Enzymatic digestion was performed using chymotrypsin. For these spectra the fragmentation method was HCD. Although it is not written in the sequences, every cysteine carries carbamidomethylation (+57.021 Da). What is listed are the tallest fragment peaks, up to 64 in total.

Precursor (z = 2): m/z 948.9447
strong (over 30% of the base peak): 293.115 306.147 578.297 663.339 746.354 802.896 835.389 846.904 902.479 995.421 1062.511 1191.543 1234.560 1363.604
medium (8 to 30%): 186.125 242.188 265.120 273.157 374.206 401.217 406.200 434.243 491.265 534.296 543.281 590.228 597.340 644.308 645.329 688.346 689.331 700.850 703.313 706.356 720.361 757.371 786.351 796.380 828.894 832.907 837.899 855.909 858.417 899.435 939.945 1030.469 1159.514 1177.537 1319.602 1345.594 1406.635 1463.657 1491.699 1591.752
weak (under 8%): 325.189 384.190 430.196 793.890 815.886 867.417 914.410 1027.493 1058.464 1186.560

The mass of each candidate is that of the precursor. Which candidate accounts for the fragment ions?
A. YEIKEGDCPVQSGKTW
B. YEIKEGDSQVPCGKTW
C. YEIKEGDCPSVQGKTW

Best fit: A
A count of matched b and y ions gives 28 for A, 22 for B and 24 for C.

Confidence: 99%
Marked peaks:
  306.147 y2
  434.243 y3
  491.265 y4
  578.297 y5
  706.356 y6
  902.479 y8
  1062.511 y9
  1177.537 y10
  1234.560 y11
  1363.604 y12
  1491.699 y13
  746.354 y13++
  802.896 y14++
  867.417 y15++
  293.115 b2
  406.200 b3
  534.296 b4
  663.339 b5
  720.361 b6
  835.389 b7
  995.421 b8
  1191.543 b10
  1319.602 b11
  1406.635 b12
  1463.657 b13
  1591.752 b14
  796.380 b14++
  846.904 b15++
  688.346 y6-H2O
  689.331 y6-NH3
  1345.594 y12-H2O
  793.890 y14-H2O++
  858.417 y15-H2O++
  645.329 b5-H2O
  837.899 b15-H2O++
  265.120 a2
  939.945 prec-H2O++
  186.125 int GK
  242.188 int IK
  273.157 int SGK
  325.189 int PVQ
  374.206 int SGKT
  401.217 int QSGK
  430.196 int KEGD
  597.340 int PVQSGK